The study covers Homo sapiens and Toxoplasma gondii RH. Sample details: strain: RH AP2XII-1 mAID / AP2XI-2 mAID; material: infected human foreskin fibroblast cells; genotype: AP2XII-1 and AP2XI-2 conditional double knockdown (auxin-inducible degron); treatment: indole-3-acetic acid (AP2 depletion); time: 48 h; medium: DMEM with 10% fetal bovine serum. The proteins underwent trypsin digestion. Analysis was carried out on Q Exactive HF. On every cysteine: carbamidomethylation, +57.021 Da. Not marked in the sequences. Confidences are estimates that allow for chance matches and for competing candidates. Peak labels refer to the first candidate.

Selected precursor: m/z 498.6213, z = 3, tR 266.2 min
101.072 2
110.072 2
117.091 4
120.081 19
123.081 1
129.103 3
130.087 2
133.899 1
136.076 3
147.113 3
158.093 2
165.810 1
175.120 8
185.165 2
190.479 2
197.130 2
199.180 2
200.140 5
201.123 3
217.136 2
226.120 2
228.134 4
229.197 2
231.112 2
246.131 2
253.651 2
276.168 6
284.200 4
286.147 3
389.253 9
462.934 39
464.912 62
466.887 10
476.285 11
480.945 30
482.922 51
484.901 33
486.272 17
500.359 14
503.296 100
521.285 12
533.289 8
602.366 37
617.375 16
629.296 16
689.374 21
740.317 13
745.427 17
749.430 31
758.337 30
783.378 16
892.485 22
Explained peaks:
175.12 → y(1)
389.25 → y(3)
503.30 → y(4)
602.37 → y(5)
749.43 → y(6)
276.17 → b(2)
617.38 → b(5)
745.43 → b(6)
892.49 → b(7)
158.09 → y(1)-17
486.27 → b(4)-18
101.07 → imm. Q
120.08 → imm. F
Candidates:
  KFDLLQFVNLTR: confident
Theoretical neutral mass: 1492.8402 Da
Mass error: +1.3 ppm
Cleavages seen: 7 of 11
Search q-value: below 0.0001
Species: Toxoplasma gondii
Neutral mass: 1492.842 Da